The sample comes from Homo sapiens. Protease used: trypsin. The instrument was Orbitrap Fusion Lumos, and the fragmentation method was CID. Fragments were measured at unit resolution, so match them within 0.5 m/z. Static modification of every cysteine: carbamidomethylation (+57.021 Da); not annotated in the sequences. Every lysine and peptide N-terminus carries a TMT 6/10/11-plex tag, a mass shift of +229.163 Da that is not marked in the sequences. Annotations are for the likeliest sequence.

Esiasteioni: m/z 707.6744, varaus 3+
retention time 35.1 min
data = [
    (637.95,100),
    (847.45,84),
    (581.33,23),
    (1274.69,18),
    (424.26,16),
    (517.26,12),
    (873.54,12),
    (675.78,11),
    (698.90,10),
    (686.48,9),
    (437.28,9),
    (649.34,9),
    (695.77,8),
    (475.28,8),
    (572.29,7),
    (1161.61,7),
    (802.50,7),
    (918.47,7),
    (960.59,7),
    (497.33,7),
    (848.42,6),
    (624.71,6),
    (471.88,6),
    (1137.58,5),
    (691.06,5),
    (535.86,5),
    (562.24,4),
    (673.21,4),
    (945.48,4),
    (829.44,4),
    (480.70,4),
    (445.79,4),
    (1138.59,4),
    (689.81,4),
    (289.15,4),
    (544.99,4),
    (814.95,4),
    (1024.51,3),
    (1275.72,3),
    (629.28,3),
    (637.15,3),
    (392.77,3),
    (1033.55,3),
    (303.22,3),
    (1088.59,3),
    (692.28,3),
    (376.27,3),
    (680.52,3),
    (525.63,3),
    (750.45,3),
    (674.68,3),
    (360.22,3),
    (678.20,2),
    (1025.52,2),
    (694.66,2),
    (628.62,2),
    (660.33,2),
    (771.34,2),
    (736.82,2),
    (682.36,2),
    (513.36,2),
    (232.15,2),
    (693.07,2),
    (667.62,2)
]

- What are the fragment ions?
  b(10)^2+ = 637.95, y(9) = 847.45, b(9)^2+ = 581.33, b(10) = 1274.69, y(9)^2+ = 424.26, b(8)^2+ = 517.26, b(7) = 873.54, b(11)^2+ = 686.48, b(7)^2+ = 437.28, y(7) = 649.34, y(5) = 475.28, b(9) = 1161.61, b(6) = 802.50, y(10) = 960.59, y(9) 13C = 848.42, y(6) = 562.24, b(17)^2+ = 945.48, y(9)-18 = 829.44, y(10)^2+ = 480.70, y(11)^2+ = 544.99, b(14)-18^2+ = 814.95, b(10) 13C = 1275.72, b(8) = 1033.55, y(3) = 303.22, y(11) = 1088.59, y(8) = 750.45, y(13)^2+ = 660.33, y(2) = 232.15

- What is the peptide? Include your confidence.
  AEAATEACQLPTSSGDAGR, confident

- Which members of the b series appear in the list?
  b6, b7, b8, b9, b10, b11 and b17.